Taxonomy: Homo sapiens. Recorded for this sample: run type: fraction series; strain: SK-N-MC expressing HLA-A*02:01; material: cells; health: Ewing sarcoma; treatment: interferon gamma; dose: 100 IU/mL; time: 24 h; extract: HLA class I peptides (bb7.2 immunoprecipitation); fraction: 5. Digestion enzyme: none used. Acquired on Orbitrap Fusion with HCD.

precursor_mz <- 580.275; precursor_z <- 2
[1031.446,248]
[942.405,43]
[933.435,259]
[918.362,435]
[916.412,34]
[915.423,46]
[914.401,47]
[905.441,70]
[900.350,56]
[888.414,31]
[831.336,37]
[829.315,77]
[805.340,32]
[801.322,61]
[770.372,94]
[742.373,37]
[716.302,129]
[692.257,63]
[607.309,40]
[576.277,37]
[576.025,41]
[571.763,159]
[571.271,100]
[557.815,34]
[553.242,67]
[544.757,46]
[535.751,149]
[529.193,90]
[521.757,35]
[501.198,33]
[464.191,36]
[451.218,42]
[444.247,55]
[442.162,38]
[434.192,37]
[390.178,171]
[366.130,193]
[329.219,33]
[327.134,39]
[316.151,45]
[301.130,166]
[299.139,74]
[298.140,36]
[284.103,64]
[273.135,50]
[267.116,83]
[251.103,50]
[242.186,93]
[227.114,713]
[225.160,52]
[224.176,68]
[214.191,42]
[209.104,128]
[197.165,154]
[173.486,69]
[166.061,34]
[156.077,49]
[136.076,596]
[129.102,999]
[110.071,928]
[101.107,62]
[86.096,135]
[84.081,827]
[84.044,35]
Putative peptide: KLSDYYYHA
ID confidence: 99%
Mods: none
Elemental formula: C55H74N12O16
Theoretical neutral mass: 1158.5346 Da
Bond coverage: 8 of 8
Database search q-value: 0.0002
Order not shown by the fragments: none
Assignments: 110.07: Imm-H, 84.08: Imm-K-NH3, 227.11: y2, 136.08: Imm-Y, 918.36: y7, 933.44: b7, 1031.45: y8, 366.13: internal SDY, 390.18: y3, 301.13: internal YH, 571.76: prec-NH3^2, 535.75: b8^2, 86.10: Imm-L/I, 716.30: y5, 209.10: y2-H2O, 571.27: prec-H2O^2, 770.37: b6, 242.19: b2, 529.19: internal SDYY, 299.14: internal YY-CO, 905.44: a7, 224.18: b2-H2O, 553.24: y4, 101.11: a1, 900.35: y7-H2O, 444.25: b4, 225.16: b2-NH3, 273.14: internal YH-CO, 915.42: b7-H2O, 316.15: internal LSD, 214.19: a2, 607.31: b5, 327.13: internal YY, 442.16: internal DYY, 742.37: a6, 831.34: y6, 298.14: internal LSD-H2O, 464.19: internal YYH, 916.41: b7-NH3, 329.22: b3